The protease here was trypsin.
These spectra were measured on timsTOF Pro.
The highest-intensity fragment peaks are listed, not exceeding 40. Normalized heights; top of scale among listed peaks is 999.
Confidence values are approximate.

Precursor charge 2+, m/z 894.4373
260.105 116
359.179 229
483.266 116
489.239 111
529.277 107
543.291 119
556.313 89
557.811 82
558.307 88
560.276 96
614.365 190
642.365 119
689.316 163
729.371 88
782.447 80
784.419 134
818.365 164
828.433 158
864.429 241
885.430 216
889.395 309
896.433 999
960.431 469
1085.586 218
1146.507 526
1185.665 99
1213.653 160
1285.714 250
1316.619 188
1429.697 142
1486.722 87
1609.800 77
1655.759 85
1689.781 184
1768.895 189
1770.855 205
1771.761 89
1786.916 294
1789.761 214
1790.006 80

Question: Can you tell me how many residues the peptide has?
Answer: 16 residues in total.

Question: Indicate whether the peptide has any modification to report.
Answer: Yes, list carbamidomethylation on C2.

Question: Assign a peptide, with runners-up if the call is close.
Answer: VC[Carbamidomethyl]VLGLWAAEEAEGQR - 0.99

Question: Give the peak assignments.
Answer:
ion	m/z
b2+	260.105
y4+	489.239
b5+	529.277
y5+	560.276
a6+	614.365
b6+	642.365
y6+	689.316
y7+	818.365
b7+	828.433
parent-H2O++	885.430
y8+	889.395
y9+	960.431
y10+	1146.507
y12+	1316.619
y13+	1429.697

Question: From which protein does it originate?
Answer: Zgc:152830 (zgc:152830, A0A8C9Z9U1, Sander lucioperca), residues 153 to 168.

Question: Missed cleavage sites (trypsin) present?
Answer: No, none.